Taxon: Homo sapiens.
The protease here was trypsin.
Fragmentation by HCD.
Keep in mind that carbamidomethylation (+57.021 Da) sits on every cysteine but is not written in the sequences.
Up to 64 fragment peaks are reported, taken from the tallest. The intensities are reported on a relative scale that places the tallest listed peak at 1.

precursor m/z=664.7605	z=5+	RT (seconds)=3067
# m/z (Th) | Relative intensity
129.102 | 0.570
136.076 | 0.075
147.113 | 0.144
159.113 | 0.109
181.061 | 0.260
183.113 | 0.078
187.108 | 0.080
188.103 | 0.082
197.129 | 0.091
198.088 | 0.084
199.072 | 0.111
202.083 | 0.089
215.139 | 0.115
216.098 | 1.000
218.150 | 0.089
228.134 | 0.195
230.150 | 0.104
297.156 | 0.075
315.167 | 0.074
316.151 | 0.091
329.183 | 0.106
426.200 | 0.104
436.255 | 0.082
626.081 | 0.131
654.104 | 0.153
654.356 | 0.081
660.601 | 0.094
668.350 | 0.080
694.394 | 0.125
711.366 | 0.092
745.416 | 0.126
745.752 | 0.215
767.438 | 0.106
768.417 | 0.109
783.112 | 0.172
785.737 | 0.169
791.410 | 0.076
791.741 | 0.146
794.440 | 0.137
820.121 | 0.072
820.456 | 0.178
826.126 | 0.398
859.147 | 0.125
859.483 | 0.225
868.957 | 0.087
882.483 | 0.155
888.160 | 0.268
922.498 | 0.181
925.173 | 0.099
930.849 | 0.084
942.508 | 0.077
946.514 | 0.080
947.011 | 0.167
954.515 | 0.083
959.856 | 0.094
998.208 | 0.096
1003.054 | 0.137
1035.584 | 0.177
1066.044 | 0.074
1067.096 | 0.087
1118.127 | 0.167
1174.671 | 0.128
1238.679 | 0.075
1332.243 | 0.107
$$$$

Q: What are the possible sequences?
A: SQLNSQSVEITKLQTEKQELLQKTEAFAK
Est. probability: 99%

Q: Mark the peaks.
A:
- 216.10: b2
- 129.10: y1-H2O
- 826.13: y21^3
- 888.16: y23^3
- 859.48: y22^3 isotope
- 745.75: y19^3 isotope
- 228.13: int. LN
- 922.50: y8
- 1035.58: y9
- 783.11: y20^3
- 947.01: y16^2 isotope
- 882.48: y15^2
- 147.11: y1
- 1003.05: y17^2
- 794.44: y7
- 745.42: y19^3
- 859.15: y22^3
- 215.14: int. IT
- 199.07: b2-NH3
- 159.11: int. SV-CO
- 329.18: b3
- 767.44: y13^2
- 426.20: b4-NH3
- 230.15: int. TK
- 959.86: y25^3
- 197.13: int. IT-H2O
- 316.15: int. SVE
- 202.08: int. NS
- 218.15: y2
- 1067.10: y18^2
- 198.09: b2-H2O
- 930.85: y24^3
- 188.10: a2
- 436.26: y4
- 946.51: y16^2
- 187.11: int. SV
- 183.11: y3^2
- 1238.68: y21^2
- 297.16: int. LNS-H2O
- 315.17: int. LNS

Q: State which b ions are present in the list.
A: b2 and b3.

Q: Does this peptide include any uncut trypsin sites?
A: 3 found, after K12, K17 and K23.

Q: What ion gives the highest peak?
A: The ion observed at m/z 216.098 is b2. It represents the first 2 residues (SQ), charge 1+.